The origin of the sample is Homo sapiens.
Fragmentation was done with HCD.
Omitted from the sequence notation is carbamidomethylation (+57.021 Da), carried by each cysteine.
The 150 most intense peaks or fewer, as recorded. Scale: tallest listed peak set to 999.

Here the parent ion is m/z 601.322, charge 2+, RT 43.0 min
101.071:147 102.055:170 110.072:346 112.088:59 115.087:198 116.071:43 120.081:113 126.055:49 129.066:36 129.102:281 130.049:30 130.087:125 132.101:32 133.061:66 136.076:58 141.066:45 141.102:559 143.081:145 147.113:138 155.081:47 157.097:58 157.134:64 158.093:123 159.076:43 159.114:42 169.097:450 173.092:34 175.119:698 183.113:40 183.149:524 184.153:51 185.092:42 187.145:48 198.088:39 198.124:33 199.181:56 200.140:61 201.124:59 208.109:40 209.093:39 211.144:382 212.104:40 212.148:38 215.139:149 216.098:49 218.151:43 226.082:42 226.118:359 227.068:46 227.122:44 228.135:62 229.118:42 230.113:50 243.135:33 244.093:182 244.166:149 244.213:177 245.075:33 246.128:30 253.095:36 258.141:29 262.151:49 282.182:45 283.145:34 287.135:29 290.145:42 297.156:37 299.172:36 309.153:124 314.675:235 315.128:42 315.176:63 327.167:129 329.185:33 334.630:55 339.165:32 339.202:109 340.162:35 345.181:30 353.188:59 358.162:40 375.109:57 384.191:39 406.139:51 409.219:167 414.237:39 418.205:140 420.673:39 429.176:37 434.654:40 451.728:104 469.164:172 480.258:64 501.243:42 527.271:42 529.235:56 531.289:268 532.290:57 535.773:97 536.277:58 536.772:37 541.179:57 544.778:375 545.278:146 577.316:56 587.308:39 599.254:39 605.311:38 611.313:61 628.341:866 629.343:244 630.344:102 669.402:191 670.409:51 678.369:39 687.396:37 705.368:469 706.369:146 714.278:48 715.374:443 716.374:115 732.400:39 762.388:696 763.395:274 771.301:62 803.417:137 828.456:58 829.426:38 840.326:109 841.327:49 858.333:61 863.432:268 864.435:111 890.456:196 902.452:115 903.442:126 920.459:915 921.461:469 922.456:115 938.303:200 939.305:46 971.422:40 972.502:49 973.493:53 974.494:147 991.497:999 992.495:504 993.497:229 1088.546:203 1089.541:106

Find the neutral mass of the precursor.
From (m/z − 1.00728) × 2 we get 1200.629 Da.

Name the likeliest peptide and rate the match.
- LPAGTGPQAFSR (confident)

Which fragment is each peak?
[(991.497, "y10+"), (920.459, "y9+"), (175.119, "y1+"), (762.388, "y7+"), (141.102, "PA-CO internal"), (183.149, "a2+"), (992.495, "y10+ 13C"), (921.461, "y9+ 13C"), (705.368, "y6+"), (169.097, "PA internal"), (211.144, "b2+"), (544.778, "y11++"), (226.118, "PQ internal"), (763.395, "y7+ 13C"), (863.432, "y8+"), (993.497, "y10+ 13C2"), (1088.546, "y11+"), (409.219, "y3+"), (101.071, "Q immonium"), (545.278, "y11++ 13C"), (706.369, "y6+ 13C"), (327.167, "PAGT internal"), (158.093, "y1-NH3+"), (902.452, "y9-H2O+"), (120.081, "F immonium"), (864.435, "y8+ 13C"), (339.202, "b4+"), (1089.541, "y11+ 13C"), (451.728, "y9-H2O++"), (535.773, "y11-H2O++"), (480.258, "y4+"), (112.088, "R-NH3 immonium"), (353.188, "y6++"), (536.277, "y11-H2O++ 13C"), (973.493, "y10-H2O+"), (184.153, "a2+ 13C"), (230.113, "AGT internal"), (262.151, "y2+"), (216.098, "GTG internal"), (155.081, "GP internal"), (141.066, "GT-H2O internal"), (282.182, "b3+"), (227.122, "PQ internal 13C"), (159.076, "GT internal"), (212.104, "AGT-H2O internal"), (198.088, "GTG-H2O internal"), (384.191, "TGPQ internal"), (212.148, "b2+ 13C"), (297.156, "PQA internal"), (129.066, "AG internal"), (198.124, "PQ-CO internal"), (287.135, "AGTG internal")]

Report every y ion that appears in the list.
y1, y2, y3, y4, y6, y7, y8, y9, y10 and y11.